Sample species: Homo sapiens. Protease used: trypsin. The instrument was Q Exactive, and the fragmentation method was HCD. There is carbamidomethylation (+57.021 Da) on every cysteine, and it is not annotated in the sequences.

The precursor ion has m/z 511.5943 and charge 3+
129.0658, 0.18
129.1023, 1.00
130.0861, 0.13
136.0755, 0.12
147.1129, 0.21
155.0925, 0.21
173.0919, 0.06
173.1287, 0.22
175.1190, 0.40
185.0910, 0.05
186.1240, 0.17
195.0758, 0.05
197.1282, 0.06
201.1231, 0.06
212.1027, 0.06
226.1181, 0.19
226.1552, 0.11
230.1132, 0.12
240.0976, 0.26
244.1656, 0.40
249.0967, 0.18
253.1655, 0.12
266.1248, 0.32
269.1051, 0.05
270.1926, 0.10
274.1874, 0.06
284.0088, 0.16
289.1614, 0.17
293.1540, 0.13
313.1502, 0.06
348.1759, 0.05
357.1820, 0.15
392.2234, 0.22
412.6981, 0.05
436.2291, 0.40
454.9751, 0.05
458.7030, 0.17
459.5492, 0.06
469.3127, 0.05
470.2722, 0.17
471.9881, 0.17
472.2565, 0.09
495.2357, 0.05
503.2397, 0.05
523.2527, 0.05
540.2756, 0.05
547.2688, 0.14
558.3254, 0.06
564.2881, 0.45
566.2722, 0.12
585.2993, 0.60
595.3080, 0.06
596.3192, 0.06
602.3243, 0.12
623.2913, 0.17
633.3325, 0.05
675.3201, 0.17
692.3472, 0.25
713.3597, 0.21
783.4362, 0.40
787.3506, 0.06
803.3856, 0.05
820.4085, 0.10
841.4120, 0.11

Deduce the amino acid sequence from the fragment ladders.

The precursor, m/z 511.5943 with charge state 3+, has neutral mass 1531.761 Da.

From the C-terminus, the y series, with water plus one proton (19.018) as its origin:
y1 175.1190: +156.1012 = R
y2 289.1614: +114.0424 = N
y3 436.2291: +147.0677 = F
y4 564.2881: +128.0590 = Q
y5 692.3472: +128.0591 = Q
y6 820.4085: +128.0613 = Q
Last y ion to MH+: 712.36 = an unresolved gap

With a proton (1.007) as the starting point, the b ladder from the N-terminus reads:
b2 270.1926: +269.1853 = maybe L/I + R; order not shown
b4 470.2722: +200.0796 = maybe A + E; order not shown
b5 585.2993: +115.0271 = a gap consistent with D
b6 713.3597: +128.0604 = Q
b7 841.4120: +128.0523 = Q

Sequence with mass gaps: <gap 269.1853><gap 200.0796><gap 115.0271>QQQQFNR.

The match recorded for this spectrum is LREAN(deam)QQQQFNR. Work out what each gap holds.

The gap of 269.1853 is LR, calculated 269.185.
The gap of 200.0796 is EA, calculated 200.080.
The gap of 115.0271 is N(deam), calculated 115.027.
Total: 1531.749 Da calculated, 1531.761 Da from the precursor.

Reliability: 99%
Annotation: y1 (175.1190); b2-NH3 (253.1655); b2 (270.1926); y2 (289.1614); b5 2+ (293.1540); b6-H2O 2+ (348.1759); b6 2+ (357.1820); b7-NH3 2+ (412.6981); y3 (436.2291); b4 (470.2722); y4 (564.2881); b5 (585.2993); y5-NH3 (675.3201); y5 (692.3472); b6 (713.3597); y6-NH3 (803.3856); y6 (820.4085); b7 (841.4120)